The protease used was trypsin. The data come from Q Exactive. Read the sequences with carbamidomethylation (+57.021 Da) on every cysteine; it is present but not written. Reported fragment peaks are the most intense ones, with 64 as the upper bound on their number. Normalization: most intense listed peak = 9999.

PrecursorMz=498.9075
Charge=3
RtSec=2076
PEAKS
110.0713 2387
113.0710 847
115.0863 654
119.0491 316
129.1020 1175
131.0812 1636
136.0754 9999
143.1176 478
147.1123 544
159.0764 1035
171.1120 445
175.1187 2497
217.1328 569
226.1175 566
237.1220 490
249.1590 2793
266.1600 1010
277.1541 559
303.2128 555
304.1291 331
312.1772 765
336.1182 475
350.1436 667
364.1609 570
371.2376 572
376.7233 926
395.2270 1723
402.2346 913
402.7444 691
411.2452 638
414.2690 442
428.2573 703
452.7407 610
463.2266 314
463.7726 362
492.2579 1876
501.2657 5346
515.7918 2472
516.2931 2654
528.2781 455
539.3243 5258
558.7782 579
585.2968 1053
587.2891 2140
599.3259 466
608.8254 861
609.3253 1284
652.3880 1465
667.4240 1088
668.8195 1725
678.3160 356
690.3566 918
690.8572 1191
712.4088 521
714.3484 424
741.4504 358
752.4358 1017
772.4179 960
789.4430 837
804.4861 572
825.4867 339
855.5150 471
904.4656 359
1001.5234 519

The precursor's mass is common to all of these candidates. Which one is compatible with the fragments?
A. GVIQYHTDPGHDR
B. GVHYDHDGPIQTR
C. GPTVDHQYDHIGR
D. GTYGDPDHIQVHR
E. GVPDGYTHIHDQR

GTYGDPDHIQVHR, labeled D. The b and y ion matches total 1 for A, 1 for B, 1 for C, 14 for D and 1 for E.

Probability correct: 99%
Peak assignments:
  175.1187 y1
  312.1772 y2
  411.2452 y3
  652.3880 y5
  789.4430 y6
  395.2270 y6^2+
  904.4656 y7
  452.7407 y7^2+
  1001.5234 y8
  501.2657 y8^2+
  558.7782 y9^2+
  587.2891 y10^2+
  668.8195 y11^2+
  159.0764 b2
  772.4179 y6-17
  492.2579 y8-18^2+
  304.1291 b3-18
  131.0812 a2
  336.1182 internal YGD
  350.1436 internal PDH
  463.2266 internal PDHI
  690.3566 internal PDHIQV
  110.0713 H immonium
  136.0754 Y immonium
Apparently also in the isolation window: LYADPEHKPAPVR/3 at m/z 498.27, with b2 277.1541, y3 371.2376, y5 539.3243, y6 667.4240, y7 804.4861